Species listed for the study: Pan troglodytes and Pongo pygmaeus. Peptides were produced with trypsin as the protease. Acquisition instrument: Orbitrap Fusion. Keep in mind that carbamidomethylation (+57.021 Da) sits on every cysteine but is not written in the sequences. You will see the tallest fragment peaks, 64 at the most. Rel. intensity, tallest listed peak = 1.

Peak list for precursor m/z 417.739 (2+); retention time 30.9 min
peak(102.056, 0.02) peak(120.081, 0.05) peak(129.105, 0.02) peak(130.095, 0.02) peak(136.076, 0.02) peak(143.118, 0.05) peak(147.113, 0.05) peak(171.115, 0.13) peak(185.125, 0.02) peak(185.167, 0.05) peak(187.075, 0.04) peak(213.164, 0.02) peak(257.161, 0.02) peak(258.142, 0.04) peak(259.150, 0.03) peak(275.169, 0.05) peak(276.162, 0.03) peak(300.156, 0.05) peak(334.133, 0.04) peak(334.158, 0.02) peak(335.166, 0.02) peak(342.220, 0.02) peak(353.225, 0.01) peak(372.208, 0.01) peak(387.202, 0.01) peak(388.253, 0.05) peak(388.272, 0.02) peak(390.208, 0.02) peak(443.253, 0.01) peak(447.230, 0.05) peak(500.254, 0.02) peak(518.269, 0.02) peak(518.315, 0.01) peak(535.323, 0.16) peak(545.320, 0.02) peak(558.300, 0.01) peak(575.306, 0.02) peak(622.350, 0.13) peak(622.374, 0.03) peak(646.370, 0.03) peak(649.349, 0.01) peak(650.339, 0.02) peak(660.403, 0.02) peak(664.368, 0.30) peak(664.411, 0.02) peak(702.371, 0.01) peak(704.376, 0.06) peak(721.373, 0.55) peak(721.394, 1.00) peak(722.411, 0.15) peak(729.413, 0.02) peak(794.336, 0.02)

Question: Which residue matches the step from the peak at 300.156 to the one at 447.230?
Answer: Spacing 147.074 -> phenylalanine (F), residue mass 147.068.

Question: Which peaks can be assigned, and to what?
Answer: 147.11 (y1+ +K) | 275.17 (y2+ +Q) | 388.25 (y3+ +L) | 535.32 (y4+ +F) | 664.37 (y5+ +E) | 721.39 (y6+ +G) | 171.12 (b2+ +LG) | 300.16 (b3+ +E) | 447.23 (b4+ +F) | 257.16 (y2-H2O+) | 258.14 (y2-NH3+) | 143.12 (a2+) | 102.06 (E immonium) | 120.08 (F immonium)

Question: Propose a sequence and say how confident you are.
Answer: LGEFLQK
Chance of being right: 0.99

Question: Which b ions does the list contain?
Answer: b2, b3 and b4.

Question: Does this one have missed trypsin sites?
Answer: Missed sites: 0.

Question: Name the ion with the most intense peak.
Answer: m/z 721.394: y6+, the last 6 residues (GEFLQK), charge 1+.